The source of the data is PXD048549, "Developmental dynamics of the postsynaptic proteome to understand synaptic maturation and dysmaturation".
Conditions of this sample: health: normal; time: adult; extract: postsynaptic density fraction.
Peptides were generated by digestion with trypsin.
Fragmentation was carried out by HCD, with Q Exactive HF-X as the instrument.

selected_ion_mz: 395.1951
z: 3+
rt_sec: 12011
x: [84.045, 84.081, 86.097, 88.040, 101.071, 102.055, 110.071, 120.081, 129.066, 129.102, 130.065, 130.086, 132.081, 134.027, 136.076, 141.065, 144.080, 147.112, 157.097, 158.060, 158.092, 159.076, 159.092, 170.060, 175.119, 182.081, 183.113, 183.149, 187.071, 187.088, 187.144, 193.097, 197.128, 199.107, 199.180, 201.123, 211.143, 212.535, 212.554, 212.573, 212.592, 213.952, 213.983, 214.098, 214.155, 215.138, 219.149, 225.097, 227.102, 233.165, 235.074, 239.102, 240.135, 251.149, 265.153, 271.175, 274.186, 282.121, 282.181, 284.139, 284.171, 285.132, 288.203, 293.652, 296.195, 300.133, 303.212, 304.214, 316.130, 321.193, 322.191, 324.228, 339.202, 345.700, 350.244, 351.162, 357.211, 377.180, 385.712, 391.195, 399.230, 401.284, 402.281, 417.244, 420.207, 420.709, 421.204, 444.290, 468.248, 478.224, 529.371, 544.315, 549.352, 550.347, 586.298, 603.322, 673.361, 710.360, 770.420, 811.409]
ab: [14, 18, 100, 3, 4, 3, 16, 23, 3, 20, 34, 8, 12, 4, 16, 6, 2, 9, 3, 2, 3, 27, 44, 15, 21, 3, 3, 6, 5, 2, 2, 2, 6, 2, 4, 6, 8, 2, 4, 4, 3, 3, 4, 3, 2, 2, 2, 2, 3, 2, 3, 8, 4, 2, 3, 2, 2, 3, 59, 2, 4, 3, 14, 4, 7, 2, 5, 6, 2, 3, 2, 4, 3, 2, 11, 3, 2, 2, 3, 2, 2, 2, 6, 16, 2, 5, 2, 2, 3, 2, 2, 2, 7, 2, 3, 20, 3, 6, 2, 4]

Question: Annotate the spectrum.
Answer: y1 175.119; y2 303.212; y3 402.281; y4 549.352; y5 710.360; y6 811.409; y1-NH3 158.092; imm. K-NH3 84.081; imm. F 120.081; imm. W 159.092

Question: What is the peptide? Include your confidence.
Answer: WWTC[Carboxymethyl]FVKR
Match confidence: 99%

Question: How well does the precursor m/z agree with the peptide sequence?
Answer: The computed m/z is 395.1954; the error is therefore -0.8 ppm.

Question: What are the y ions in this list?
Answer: y1, y2, y3, y4, y5 and y6.

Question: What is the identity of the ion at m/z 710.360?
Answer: m/z 710.360 is due to y5, that is, the last 5 residues (CFVKR), charge 1+.